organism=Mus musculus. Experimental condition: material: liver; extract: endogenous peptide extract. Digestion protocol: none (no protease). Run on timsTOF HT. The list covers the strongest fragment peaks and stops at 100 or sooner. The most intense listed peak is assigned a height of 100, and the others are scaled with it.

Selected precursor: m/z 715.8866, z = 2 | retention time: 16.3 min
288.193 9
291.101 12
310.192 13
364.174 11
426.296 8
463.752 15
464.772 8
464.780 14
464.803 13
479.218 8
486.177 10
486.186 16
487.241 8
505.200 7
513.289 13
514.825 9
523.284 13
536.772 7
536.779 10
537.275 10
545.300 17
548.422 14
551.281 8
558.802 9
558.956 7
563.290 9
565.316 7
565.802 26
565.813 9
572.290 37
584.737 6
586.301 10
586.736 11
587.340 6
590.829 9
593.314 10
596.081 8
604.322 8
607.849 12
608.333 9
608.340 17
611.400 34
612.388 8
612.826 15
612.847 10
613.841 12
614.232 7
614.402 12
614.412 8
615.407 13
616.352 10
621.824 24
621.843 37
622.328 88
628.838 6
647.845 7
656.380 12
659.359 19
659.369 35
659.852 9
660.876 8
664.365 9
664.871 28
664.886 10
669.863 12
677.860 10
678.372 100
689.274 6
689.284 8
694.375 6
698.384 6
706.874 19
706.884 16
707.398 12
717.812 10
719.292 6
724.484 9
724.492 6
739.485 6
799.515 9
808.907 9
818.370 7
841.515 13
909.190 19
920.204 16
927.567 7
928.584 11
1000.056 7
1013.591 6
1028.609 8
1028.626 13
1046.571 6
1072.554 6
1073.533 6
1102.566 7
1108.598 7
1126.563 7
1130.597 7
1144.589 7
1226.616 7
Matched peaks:
y3 288.193
y6 614.402
y8 799.515
y9 927.567
y10 1028.626
y13(2+) 659.359
b7 689.274
b9(2+) 487.241
b10 1072.554
b10(2+) 536.772
b11(2+) 572.290
b12(2+) 621.824
b13(2+) 678.372
b5-H2O 486.186
b6-H2O 614.232
b11-NH3 1126.563
b11-H2O(2+) 563.290
b12-H2O(2+) 612.826
b13-NH3(2+) 669.863
precursor-H2O(2+) 706.874
Best match: [Acetyl]-ASSDTQGKRVAVIG
Certainty: 99%
Modified residues: acetylation on the N-terminus | Formula: C59H103N19O22 | Theoretical neutral mass: 1429.7525 Da | Error: +4.3 ppm | Explained intensity: 26% | Backbone bonds with an ion: 11 of 13 | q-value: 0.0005 | Species: Mus musculus | Measured neutral mass: 1429.759 Da